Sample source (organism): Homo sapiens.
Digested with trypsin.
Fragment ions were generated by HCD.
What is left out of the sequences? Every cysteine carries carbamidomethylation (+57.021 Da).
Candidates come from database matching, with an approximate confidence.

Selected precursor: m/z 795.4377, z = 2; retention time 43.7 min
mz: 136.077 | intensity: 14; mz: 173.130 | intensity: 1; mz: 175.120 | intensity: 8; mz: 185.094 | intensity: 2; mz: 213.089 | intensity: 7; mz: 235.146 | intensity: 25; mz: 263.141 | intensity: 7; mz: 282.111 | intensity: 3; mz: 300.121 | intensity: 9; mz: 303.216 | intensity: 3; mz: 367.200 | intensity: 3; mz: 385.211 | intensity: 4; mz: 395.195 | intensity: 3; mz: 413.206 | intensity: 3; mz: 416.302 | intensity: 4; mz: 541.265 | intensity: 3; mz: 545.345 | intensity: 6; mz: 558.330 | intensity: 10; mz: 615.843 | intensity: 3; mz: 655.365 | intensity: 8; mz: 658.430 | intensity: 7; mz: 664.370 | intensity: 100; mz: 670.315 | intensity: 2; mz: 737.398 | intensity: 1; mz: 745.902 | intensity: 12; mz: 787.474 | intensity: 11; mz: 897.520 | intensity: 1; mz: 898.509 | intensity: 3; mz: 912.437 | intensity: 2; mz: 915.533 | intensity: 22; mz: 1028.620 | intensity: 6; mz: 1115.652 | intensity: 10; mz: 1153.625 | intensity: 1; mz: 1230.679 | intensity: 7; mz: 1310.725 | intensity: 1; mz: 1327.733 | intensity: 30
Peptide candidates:
1) VYPDSIQELEIKR, 0.99
Mods: none
Theoretical neutral mass: 1588.8461 Da
Explained intensity: 95%
Protein match: PRAME family member 17 (PRAMEF17, Q5VTA0)
Location: 202-214
Residues whose order the peaks leave open: none
Fragment matches: 136.077 -> immonium Y, 175.120 -> y1, 185.094 -> internal PD-CO, 213.089 -> internal PD, 235.146 -> a2, 263.141 -> b2, 282.111 -> internal PDS-H2O, 300.121 -> internal PDS, 303.216 -> y2, 413.206 -> internal PDSI, 416.302 -> y3, 541.265 -> internal PDSIQ, 545.345 -> y4, 558.330 -> y9^2, 615.843 -> y10^2, 655.365 -> y11-H2O^2, 658.430 -> y5, 664.370 -> y11^2, 670.315 -> internal PDSIQE, 745.902 -> y12^2, 787.474 -> y6, 897.520 -> y7-H2O, 898.509 -> y7-NH3, 915.533 -> y7, 1028.620 -> y8, 1115.652 -> y9, 1230.679 -> y10, 1327.733 -> y11